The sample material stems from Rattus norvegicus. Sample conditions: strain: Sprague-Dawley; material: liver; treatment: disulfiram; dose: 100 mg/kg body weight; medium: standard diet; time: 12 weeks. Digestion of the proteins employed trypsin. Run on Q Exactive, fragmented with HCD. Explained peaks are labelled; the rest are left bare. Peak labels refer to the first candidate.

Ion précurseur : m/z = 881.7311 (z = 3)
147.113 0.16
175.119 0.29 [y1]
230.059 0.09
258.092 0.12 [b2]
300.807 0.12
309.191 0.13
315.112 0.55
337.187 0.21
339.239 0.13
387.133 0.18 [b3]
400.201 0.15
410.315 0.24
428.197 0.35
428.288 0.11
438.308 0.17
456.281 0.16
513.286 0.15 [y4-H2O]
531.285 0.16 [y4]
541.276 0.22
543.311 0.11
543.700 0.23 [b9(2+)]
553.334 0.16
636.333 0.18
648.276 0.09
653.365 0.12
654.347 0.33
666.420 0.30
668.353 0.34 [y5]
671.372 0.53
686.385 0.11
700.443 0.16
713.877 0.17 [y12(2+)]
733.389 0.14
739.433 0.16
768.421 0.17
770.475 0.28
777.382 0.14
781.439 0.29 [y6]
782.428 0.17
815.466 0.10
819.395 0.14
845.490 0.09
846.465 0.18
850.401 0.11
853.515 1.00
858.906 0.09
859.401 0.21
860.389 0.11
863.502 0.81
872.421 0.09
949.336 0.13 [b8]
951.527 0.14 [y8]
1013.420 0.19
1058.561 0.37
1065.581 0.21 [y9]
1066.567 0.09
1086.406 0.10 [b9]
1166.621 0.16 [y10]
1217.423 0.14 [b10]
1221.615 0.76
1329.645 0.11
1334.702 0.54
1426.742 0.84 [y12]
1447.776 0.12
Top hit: C[Carbamidomethyl]PEM[Oxidation]TDQAHMPYTNAVIHEVQR
Confidence: very strong, 98%
Modifications: carbamidomethylation on C1 and oxidation on M4
Monoisotopic mass: 2642.1676 Da
Error: +1.5 ppm
Residues whose order the peaks leave open: C1-P2, M4-A8, P11-Y12, A15-V16, E19-Q21